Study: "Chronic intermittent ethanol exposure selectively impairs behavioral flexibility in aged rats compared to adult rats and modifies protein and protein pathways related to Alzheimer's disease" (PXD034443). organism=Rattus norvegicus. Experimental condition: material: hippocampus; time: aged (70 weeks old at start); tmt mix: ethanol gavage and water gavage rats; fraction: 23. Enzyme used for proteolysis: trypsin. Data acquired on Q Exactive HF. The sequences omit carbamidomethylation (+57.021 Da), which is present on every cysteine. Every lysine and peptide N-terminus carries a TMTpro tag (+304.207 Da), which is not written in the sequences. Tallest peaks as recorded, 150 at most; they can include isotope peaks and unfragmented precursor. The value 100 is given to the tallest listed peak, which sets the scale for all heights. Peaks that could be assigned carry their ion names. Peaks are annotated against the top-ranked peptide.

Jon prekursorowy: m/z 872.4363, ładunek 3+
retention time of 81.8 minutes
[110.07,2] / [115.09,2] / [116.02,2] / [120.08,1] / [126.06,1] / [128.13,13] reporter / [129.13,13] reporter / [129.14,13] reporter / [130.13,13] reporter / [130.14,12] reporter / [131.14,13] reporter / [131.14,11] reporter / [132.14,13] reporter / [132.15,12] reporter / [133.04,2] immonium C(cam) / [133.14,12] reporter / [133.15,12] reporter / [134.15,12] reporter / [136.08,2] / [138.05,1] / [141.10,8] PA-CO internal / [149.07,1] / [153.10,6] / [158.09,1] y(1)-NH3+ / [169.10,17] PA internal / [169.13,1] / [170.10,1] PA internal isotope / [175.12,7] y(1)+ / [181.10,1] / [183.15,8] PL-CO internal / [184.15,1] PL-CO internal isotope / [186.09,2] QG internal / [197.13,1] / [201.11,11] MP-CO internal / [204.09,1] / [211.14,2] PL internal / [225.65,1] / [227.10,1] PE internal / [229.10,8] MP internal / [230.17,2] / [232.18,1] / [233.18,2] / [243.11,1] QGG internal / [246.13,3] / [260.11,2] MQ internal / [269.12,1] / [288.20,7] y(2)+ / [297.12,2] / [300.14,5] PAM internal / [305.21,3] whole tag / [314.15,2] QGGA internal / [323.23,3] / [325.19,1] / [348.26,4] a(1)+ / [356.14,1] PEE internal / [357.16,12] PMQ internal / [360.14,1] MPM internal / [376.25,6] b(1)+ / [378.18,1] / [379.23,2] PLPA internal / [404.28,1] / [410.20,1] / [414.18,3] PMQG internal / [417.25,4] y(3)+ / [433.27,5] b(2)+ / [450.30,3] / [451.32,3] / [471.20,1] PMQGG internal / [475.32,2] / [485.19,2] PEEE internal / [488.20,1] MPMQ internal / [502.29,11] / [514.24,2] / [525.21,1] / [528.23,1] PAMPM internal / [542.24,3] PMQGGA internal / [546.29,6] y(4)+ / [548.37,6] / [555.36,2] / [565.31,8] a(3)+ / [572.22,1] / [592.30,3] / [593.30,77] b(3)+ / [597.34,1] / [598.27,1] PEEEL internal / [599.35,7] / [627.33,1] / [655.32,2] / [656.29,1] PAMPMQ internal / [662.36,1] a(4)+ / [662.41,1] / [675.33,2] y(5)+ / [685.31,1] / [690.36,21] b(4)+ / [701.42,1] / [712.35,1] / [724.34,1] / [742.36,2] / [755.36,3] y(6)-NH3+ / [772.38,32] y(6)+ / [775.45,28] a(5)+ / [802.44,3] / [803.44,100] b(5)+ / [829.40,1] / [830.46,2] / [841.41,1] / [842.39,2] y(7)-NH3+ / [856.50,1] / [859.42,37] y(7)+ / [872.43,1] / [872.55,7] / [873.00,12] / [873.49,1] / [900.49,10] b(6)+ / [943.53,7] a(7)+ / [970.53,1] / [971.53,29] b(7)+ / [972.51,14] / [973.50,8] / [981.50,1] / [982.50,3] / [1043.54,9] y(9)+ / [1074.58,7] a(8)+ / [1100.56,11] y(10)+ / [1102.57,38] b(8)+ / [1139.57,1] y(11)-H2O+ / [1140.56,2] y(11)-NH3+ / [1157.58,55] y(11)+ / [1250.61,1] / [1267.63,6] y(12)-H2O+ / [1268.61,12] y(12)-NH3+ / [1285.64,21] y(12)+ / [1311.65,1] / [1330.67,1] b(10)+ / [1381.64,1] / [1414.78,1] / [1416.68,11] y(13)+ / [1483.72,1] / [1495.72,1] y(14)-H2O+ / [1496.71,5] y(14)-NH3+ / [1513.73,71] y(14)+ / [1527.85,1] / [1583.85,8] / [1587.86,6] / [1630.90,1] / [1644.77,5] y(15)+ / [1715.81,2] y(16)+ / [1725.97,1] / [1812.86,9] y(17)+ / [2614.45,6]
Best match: AGCPLPAMPMQGGALSPEEELR (0.99)
Mods: only the fixed ones; Chemical formula: C105[13C]7H184N28[15N]2O35S3; Calculated mass: 2614.2878 Da; Explained intensity: 84%; Source protein: Neuronal pentraxin-2 (Nptx2, P97738); Position in protein: 40-61; Taxon: Rattus norvegicus; Measured neutral mass: 2614.287 Da; Order not shown by the fragments: A14-L15